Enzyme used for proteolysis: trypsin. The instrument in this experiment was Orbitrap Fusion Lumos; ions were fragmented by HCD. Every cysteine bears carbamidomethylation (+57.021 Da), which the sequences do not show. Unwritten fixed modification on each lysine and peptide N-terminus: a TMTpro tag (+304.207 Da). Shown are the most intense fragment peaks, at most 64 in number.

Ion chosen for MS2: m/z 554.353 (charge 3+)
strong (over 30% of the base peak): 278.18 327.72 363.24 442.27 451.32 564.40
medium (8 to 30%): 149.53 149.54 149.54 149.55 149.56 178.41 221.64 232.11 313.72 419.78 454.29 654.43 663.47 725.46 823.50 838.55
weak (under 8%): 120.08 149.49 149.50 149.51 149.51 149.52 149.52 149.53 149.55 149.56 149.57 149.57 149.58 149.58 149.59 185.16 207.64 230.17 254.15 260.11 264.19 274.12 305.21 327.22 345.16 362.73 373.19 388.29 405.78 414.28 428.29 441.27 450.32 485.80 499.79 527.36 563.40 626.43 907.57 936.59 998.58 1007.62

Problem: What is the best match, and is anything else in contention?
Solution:
  HIVALCVLK, probability 99%

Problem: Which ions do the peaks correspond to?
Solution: 363.24: b4^2, 564.40: y2, 442.27: b1, 451.32: y1, 327.72: b3^2, 278.18: b2^2, 663.47: y3, 725.46: b4, 823.50: y4, 654.43: b3, 838.55: b5, 232.11: CV-28 internal, 419.78: b5^2, 221.64: b1^2, 936.59: y5, 414.28: a1, 305.21: intact tag, 274.12: LC internal, 260.11: CV internal, 1007.62: y6, 499.79: b6^2, 998.58: b6, 527.36: a2, 345.16: ALC internal, 373.19: LCV internal, 626.43: a3

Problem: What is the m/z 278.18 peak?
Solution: The peak at m/z 278.18 comes from b2^2, that is, the first 2 residues (HI), charge 2+.